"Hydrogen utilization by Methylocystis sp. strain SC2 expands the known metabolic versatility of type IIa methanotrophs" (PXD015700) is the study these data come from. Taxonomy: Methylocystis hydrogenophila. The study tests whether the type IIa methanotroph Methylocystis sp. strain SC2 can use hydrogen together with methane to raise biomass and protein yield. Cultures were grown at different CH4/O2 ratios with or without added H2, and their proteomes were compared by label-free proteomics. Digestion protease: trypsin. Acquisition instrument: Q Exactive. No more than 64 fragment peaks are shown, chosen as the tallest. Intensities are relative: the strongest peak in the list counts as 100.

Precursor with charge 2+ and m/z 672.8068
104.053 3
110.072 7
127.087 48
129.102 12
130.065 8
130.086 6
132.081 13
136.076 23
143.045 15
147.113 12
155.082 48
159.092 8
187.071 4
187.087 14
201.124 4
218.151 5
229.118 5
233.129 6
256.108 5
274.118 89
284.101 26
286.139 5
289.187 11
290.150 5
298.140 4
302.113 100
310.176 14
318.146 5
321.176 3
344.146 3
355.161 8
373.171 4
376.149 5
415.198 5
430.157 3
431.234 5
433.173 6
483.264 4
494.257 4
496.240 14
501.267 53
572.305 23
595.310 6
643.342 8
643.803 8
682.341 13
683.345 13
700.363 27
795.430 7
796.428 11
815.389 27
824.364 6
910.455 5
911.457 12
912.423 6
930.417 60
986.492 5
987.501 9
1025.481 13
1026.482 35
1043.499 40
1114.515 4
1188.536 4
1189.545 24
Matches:
1. DWLDDGAAPDAAK (prob. 99%)
Modified residues: none
Monoisotopic mass: 1343.5994 Da
Precursor error: -0.2 ppm
Explained intensity: 59%
Bonds covered: 10 of 12
Peak assignments: 129.102 y1-18, 130.086 y1-17, 147.113 y1, 159.092 immonium W, 187.071 int DA, 201.124 y2-17, 218.151 y2, 229.118 int LD, 274.118 a2, 284.101 b2-18, 289.187 y3, 302.113 b2, 344.146 int LDD, 355.161 int AAPD, 415.198 b3, 501.267 y5, 572.305 y6, 643.342 y7, 700.363 y8, 815.389 y9, 930.417 y10, 1025.481 y11-18, 1026.482 y11-17, 1043.499 y11
Probably mixed in: GPYDDLSVGEYK/2 at m/z 671.81, with 155.082 b2, 310.176 y2, 318.146 b3, 433.173 b4, 496.240 y4, 595.310 y5, 682.341 y6, 795.430 y7, 910.455 y8, 1188.536 y10